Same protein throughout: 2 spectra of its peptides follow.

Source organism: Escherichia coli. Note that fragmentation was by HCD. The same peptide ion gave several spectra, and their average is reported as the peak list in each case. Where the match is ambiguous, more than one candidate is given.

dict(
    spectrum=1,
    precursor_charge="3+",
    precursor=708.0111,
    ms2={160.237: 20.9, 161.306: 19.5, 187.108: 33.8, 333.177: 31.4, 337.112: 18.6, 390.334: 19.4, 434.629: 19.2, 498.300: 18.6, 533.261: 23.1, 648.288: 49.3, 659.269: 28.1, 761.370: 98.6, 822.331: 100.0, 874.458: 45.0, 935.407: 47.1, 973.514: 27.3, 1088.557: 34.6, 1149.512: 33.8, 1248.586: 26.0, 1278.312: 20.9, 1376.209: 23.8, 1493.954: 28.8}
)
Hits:
1) KDEDGNYLVDVILDEAAN[+0.9840]K: confident
Fragment assignments:
y_3: 333.18
y_5: 533.26
y_6: 648.29
b_6: 659.27
y_7: 761.37
b_7: 822.33
y_8: 874.46
b_8: 935.41
y_9: 973.51
y_10: 1088.56
b_10: 1149.51
b_11: 1248.59

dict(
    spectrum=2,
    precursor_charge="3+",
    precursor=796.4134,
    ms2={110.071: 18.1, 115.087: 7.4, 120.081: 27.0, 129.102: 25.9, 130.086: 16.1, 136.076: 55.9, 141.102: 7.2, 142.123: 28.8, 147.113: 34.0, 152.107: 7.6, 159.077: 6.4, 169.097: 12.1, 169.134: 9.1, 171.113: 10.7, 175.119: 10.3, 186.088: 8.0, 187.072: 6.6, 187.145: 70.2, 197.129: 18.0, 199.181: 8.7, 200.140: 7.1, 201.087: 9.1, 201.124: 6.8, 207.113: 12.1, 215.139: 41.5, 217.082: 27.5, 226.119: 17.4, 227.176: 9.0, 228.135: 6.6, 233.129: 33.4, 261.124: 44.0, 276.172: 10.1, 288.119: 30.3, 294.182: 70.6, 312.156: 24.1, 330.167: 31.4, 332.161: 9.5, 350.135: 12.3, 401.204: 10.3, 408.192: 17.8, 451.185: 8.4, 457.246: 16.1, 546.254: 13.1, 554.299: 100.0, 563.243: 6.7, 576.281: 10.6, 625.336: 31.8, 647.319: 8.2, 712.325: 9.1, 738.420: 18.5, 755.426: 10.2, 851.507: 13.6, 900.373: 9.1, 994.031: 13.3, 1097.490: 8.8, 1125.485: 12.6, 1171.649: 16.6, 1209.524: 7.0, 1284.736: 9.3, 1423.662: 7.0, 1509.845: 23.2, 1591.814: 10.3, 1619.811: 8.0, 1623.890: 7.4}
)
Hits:
1) ITDAYAENPQIANLLLAPYFK with a sodium ion in place of a proton (+21.982 Da) (unlocalised): confident
Fragment assignments:
immonium F: 120.08
y_1-H2O: 129.10
y_1-NH3: 130.09
immonium Y: 136.08
int AP-CO: 141.10
y_1: 147.11
int DA-CO: 159.08
int AP: 169.10
int AN: 186.09
int DA: 187.07
a_2: 187.15
b_2-H2O: 197.13
int LL-CO: 199.18
int NL-CO: 200.14
b_2: 215.14
int TD: 217.08
int PQ: 226.12
int LL: 227.18
int NL: 228.14
int PY-CO: 233.13
int PY: 261.12
y_2-H2O: 276.17
int TDA: 288.12
y_2: 294.18
b_3-H2O: 312.16
b_3: 330.17
int APY: 332.16
int DAY: 350.14
b_4: 401.20
int PYF: 408.19
int TDAY: 451.19
y_3: 457.25
b_5-H2O: 546.25
y_4: 554.30
y_5: 625.34
y_6: 738.42
y_7: 851.51
b_8: 900.37
a_10: 1097.49
b_10: 1125.49
b_13: 1423.66

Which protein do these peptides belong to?
6-phosphogluconate dehydrogenase, decarboxylating (gnd, P00350).

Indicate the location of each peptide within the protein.
KDEDGNYLVDVILDEAANK (242-260), ITDAYAENPQIANLLLAPYFK (374-394).

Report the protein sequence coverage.
Sequence coverage: 40/468 residues, 9%.